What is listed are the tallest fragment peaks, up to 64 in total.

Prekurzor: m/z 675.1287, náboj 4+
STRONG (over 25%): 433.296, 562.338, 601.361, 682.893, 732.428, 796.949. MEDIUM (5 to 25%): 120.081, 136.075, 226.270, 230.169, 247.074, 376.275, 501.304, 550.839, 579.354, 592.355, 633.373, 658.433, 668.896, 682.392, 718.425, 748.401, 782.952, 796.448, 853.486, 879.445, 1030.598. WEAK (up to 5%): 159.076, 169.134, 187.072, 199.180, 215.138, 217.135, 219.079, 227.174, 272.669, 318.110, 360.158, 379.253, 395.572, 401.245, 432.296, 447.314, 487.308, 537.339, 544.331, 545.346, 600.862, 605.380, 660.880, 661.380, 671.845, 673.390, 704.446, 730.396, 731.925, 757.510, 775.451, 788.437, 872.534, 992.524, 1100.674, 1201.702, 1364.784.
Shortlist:
1. (+229.16)-EK(+229.16)VGEVTYVELLMDAEGK(+229.16): almost certain, 98%
Modifications: a TMT 6/10/11-plex tag on the N-terminus, a TMT 6/10/11-plex tag on K2 and a TMT 6/10/11-plex tag on K18 | Precursor error: -2.2 ppm | Bonds covered: 13 of 17 | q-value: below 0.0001 | Protein: Heterogeneous nuclear ribonucleoprotein M (HNRNPM, P52272)
What each peak is:
y(1) +K(+229.16): 376.275
y(2) +G: 433.296
y(3) +E: 562.338
y(4) +A: 633.373
y(5) +D: 748.401
y(6) +M: 879.445
y(7) +L: 992.524
b(5) 2+: 501.304
b(6) +V: 1100.674
b(6) 2+: 550.839
b(7) 2+ +T: 601.361
b(8) +Y: 1364.784
b(8) 2+: 682.893
b(9) 2+ +V: 732.428
b(10) 2+ +E: 796.949
b(11) 2+ +L: 853.486
y(3)-H2O: 544.331
y(3)-H2O 2+: 272.669
y(5)-H2O: 730.396
b(7)-H2O 2+: 592.355
b(10)-NH3 2+: 788.437
internal GE-CO: 159.076
internal GE: 187.072
internal LL-CO: 199.180
internal MD-CO: 219.079
internal LL: 227.174
internal MD: 247.074
internal MDA: 318.110
internal LMD: 360.158
imm. Y: 136.075
whole tag: 230.169

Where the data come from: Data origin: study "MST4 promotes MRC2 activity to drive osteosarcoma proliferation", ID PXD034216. Sample organism: Homo sapiens. Sample conditions: strain: SaOS-2; material: osteosarcoma cells; tmt mix: MST4 overexpression and empty vector control, three replicates each. Digestion protease: trypsin. Fragment spectra were generated by HCD and measured on Orbitrap Fusion.